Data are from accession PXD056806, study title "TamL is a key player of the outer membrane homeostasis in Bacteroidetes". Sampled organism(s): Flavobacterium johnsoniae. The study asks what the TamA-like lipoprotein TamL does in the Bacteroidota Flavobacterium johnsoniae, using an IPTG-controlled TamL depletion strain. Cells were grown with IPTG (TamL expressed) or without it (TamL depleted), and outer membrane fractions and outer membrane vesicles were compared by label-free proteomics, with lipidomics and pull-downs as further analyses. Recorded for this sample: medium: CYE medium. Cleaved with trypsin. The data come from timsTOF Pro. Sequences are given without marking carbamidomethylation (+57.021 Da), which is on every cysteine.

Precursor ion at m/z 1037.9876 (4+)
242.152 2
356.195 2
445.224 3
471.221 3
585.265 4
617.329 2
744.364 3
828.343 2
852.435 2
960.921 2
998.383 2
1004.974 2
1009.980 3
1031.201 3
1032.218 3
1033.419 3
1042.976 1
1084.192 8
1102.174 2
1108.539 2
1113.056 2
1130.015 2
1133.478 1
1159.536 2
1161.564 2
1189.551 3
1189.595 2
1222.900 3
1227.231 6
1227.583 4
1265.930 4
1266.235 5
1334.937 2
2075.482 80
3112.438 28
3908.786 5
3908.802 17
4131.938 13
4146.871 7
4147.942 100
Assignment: IQNDNNEANLIDNTYVSQQQESHASVHTFSFGGNLTR
Confidence: good
Modifications: none | Molecular formula: C175H266N54O64 | Precursor mass error: -0.2 ppm | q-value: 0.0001 | Taxon: Flavobacterium johnsoniae | Order not fixed by the main ion series: I1-Q2, N6-E7, N9-V16, Q18-F31, G32-R37
Peak assignments:
242.152 2 b2
356.195 2 b3
445.224 3 n/a
471.221 3 b4
585.265 4 b5
617.329 2 y6
744.364 3 y20+++
828.343 2 b7
852.435 2 n/a
960.921 2 n/a
998.383 2 n/a
1004.974 2 n/a
1009.980 3 n/a
1031.201 3 n/a
1032.218 3 n/a
1033.419 3 n/a
1042.976 1 n/a
1084.192 8 y29+++
1102.174 2 n/a
1108.539 2 n/a
1113.056 2 n/a
1130.015 2 n/a
1133.478 1 n/a
1159.536 2 y21++
1161.564 2 n/a
1189.551 3 n/a
1189.595 2 n/a
1222.900 3 n/a
1227.231 6 n/a
1227.583 4 n/a
1265.930 4 n/a
1266.235 5 n/a
1334.937 2 n/a
2075.482 80 n/a
3112.438 28 n/a
3908.786 5 n/a
3908.802 17 n/a
4131.938 13 n/a
4146.871 7 n/a
4147.942 100 n/a